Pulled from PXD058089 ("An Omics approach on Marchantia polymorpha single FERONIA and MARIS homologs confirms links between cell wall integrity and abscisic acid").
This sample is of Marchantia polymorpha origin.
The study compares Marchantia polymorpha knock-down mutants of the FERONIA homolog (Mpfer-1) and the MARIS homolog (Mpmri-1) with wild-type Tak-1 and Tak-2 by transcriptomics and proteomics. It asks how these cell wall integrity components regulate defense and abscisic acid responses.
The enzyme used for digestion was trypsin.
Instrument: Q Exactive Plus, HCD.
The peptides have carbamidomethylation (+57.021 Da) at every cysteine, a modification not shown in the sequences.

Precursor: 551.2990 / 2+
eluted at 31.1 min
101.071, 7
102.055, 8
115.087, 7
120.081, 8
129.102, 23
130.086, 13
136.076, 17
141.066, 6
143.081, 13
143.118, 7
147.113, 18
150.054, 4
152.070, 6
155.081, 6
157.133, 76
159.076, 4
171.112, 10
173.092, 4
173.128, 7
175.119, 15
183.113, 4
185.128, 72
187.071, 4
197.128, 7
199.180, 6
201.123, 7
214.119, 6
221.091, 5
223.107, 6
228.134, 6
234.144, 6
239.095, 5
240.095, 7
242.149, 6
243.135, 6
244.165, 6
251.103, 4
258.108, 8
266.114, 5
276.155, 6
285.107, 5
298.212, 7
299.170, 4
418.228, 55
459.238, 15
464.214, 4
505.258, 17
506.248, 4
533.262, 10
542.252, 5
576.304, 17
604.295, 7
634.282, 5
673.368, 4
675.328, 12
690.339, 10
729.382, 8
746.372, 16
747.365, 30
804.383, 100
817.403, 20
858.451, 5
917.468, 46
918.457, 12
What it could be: {"ALLGGNASPSSK": "99%"}
Formula: C46H80N14O17
Calculated monoisotopic mass: 1100.5826 Da
Source protein: Uncharacterized protein (AXG93_2145s1470, A0A176VYG5)
Order not shown by the fragments: A1-L2, P9-S10
Identified fragments:
101.071, 7 unknown
102.055, 8 unknown
115.087, 7 unknown
120.081, 8 unknown
129.102, 23 y1-H2O+
130.086, 13 y1-NH3+
136.076, 17 unknown
141.066, 6 int. AS-H2O
143.081, 13 unknown
143.118, 7 int. LG-CO
147.113, 18 y1+
150.054, 4 unknown
152.070, 6 unknown
155.081, 6 unknown
157.133, 76 a2+
159.076, 4 int. AS
171.112, 10 int. LG
173.092, 4 unknown
173.128, 7 unknown
175.119, 15 unknown
183.113, 4 unknown
185.128, 72 b2+
187.071, 4 unknown
197.128, 7 unknown
199.180, 6 unknown
201.123, 7 unknown
214.119, 6 unknown
221.091, 5 unknown
223.107, 6 unknown
228.134, 6 int. LGG
234.144, 6 y2+
239.095, 5 unknown
240.095, 7 unknown
242.149, 6 unknown
243.135, 6 unknown
244.165, 6 unknown
251.103, 4 unknown
258.108, 8 unknown
266.114, 5 unknown
276.155, 6 unknown
285.107, 5 unknown
298.212, 7 b3+
299.170, 4 unknown
418.228, 55 y4+
459.238, 15 y10++
464.214, 4 unknown
505.258, 17 y5+
506.248, 4 unknown
533.262, 10 unknown
542.252, 5 unknown
576.304, 17 y6+
604.295, 7 unknown
634.282, 5 unknown
673.368, 4 unknown
675.328, 12 unknown
690.339, 10 y7+
729.382, 8 unknown
746.372, 16 unknown
747.365, 30 y8+
804.383, 100 y9+
817.403, 20 unknown
858.451, 5 unknown
917.468, 46 y10+
918.457, 12 unknown